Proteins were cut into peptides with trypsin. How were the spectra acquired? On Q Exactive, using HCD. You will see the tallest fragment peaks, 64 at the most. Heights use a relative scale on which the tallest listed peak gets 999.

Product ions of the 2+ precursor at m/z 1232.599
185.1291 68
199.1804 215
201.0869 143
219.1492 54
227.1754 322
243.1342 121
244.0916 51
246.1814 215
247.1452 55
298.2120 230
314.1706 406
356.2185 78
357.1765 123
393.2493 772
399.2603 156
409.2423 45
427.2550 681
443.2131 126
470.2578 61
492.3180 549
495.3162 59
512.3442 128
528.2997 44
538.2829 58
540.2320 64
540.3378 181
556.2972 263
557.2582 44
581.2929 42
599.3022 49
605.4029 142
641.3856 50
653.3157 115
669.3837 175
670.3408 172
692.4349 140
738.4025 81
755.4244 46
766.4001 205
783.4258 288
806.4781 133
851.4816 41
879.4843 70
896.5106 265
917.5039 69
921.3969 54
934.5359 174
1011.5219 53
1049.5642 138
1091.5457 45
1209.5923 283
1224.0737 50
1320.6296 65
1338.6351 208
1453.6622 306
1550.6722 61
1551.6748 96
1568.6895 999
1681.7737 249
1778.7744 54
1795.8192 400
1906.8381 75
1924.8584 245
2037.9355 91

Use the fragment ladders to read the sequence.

The uncharged mass of the precursor at m/z 1232.599 (2+) is 2463.183 Da.

From the C-terminus, the y series, with water plus one proton (19.018) as its origin:
y2 246.1814: +227.1636 = tentatively K + V, order unknown
y3 393.2493: +147.0679 = F
y4 492.3180: +99.0687 = V
y5 605.4029: +113.0849 = L/I
y6 692.4349: +87.0320 = S
y7 806.4781: +114.0432 = N
y8 934.5359: +128.0578 = Q
y9 1049.5642: +115.0283 = D
y10 1209.5923: +160.0281 = C(+57.02)
y11 1338.6351: +129.0428 = E
y12 1453.6622: +115.0271 = D
y13 1568.6895: +115.0273 = D
y14 1681.7737: +113.0842 = L/I
y15 1795.8192: +114.0455 = N
y16 1924.8584: +129.0392 = E
y17 2037.9355: +113.0771 = L/I
Taking the last y ion from MH+ leaves 426.26 = an unread stretch

b fragments, read from the N-terminus, starting with one proton (1.007):
b2 227.1754: +226.1681 = a mass that would fit L/I + L/I
b3 298.2120: +71.0366 = A
b4 427.2550: +129.0430 = E
b5 540.3378: +113.0828 = L/I
b6 669.3837: +129.0459 = E
b7 783.4258: +114.0421 = N
b8 896.5106: +113.0848 = L/I

Putting the steps together: [226.1681 Da]AELENLDDEC(+57.02)DQNSLVF[227.1636 Da]. This is not a full sequence. L stands for leucine or isoleucine, which have the same mass.

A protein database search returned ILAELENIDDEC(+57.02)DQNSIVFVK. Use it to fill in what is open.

- IL: calculated 226.168, observed 226.1681
- VK: calculated 227.163, observed 227.1636
Peptide mass: 2463.184 Da (calculated).

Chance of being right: 99%
Fragment matches: 246.1814 [y2]; 393.2493 [y3]; 492.3180 [y4]; 605.4029 [y5]; 692.4349 [y6]; 806.4781 [y7]; 934.5359 [y8]; 1049.5642 [y9]; 1209.5923 [y10]; 1338.6351 [y11]; 1453.6622 [y12]; 1568.6895 [y13]; 1681.7737 [y14]; 1795.8192 [y15]; 1924.8584 [y16]; 2037.9355 [y17]; 227.1754 [b2]; 298.2120 [b3]; 427.2550 [b4]; 540.3378 [b5]; 669.3837 [b6]; 783.4258 [b7]; 896.5106 [b8]; 917.5039 [y8-NH3]; 1320.6296 [y11-H2O]; 1550.6722 [y13-H2O]; 1551.6748 [y13-NH3]; 1778.7744 [y15-NH3]; 1906.8381 [y16-H2O]; 409.2423 [b4-H2O]; 766.4001 [b7-NH3]; 879.4843 [b8-NH3]; 199.1804 [a2]; 399.2603 [a4]; 512.3442 [a5]; 641.3856 [a6]; 755.4244 [a7]; 185.1291 [int LA]; 201.0869 [int AE]; 219.1492 [int VF-CO]; 243.1342 [int EL]; 244.0916 [int EN]; 247.1452 [int VF]; 314.1706 [int LAE]; 357.1765 [int LEN]; 443.2131 [int AELE]; 470.2578 [int LENI]